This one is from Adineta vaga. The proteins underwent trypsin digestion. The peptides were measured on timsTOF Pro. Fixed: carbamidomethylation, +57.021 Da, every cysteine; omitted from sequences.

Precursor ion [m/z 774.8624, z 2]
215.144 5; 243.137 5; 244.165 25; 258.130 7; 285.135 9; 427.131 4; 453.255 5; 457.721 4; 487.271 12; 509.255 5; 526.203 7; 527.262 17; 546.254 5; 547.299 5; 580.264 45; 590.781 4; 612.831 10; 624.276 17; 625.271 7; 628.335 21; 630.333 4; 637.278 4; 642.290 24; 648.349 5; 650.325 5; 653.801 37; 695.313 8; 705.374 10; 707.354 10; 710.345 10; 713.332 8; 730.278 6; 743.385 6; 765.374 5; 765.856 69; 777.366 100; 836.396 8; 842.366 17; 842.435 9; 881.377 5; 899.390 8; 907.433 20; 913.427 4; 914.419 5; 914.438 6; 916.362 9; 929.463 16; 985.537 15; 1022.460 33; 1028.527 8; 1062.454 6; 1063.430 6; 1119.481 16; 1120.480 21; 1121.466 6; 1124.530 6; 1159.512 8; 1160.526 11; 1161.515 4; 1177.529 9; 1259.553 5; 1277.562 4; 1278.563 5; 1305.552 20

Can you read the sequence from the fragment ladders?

A neutral mass of 1547.710 Da follows from the precursor at m/z 774.8624 with charge 2+.

For the y series, read from the C-terminus and start from water plus a proton (19.018):
y2 244.165: +225.147 = maybe K + P; order not shown
y4 487.271: +243.106 = maybe D + K, or G + W; order not shown
y5 650.325: +163.054 = Y
y6 707.354: +57.029 = G
y7 836.396: +129.042 = E
y8 907.433: +71.037 = A
y9 1022.460: +115.027 = D
y10 1159.512: +137.052 = H
Last y ion to MH+: 389.21 = residues left unassigned

b ions: N-terminus first, starting mass one proton (1.007):
b2 243.137: +242.130 = maybe E + L/I, or K + N; order not shown
b4 527.262: +284.125 = maybe F + H; order not shown
b5 642.290: +115.028 = D
b6 713.332: +71.042 = A
b7 842.366: +129.034 = E
b8 899.390: +57.024 = G
b9 1062.454: +163.064 = Y
b10 1119.481: +57.027 = G
b11 1305.552: +186.071 = W
From the last b ion to the whole peptide (MH+, less water): 225.15 = maybe K + P; order not shown

Joining the ladders at b 243.137 and y 1159.512: 147.08 = F

Partial sequence: <242.130>FHDAEGYGW<225.147>.

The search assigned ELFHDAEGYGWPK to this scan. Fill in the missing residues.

The gap of 242.130 is EL, calculated 242.127.
The gap of 225.147 is PK, calculated 225.148.
Peptide mass: 1547.704 Da (calculated).

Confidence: 0.99
Peak annotations:
| m/z | ion |
|---|---|
| 244.17 | y2 |
| 487.27 | y4 |
| 650.33 | y5 |
| 707.35 | y6 |
| 836.40 | y7 |
| 907.43 | y8 |
| 1022.46 | y9 |
| 1159.51 | y10 |
| 580.26 | y10^2 |
| 653.80 | y11^2 |
| 710.35 | y12^2 |
| 243.14 | b2 |
| 527.26 | b4 |
| 642.29 | b5 |
| 713.33 | b6 |
| 842.37 | b7 |
| 899.39 | b8 |
| 1062.45 | b9 |
| 1119.48 | b10 |
| 1305.55 | b11 |
| 509.26 | b4-18 |
| 624.28 | b5-18 |
| 695.31 | b6-18 |
| 881.38 | b8-18 |
| 1277.56 | a11 |
| 765.86 | precursor-18^2 |
| 285.14 | FH internal |
| 1120.48 | b10 iso1 |
| 1278.56 | a11 iso1 |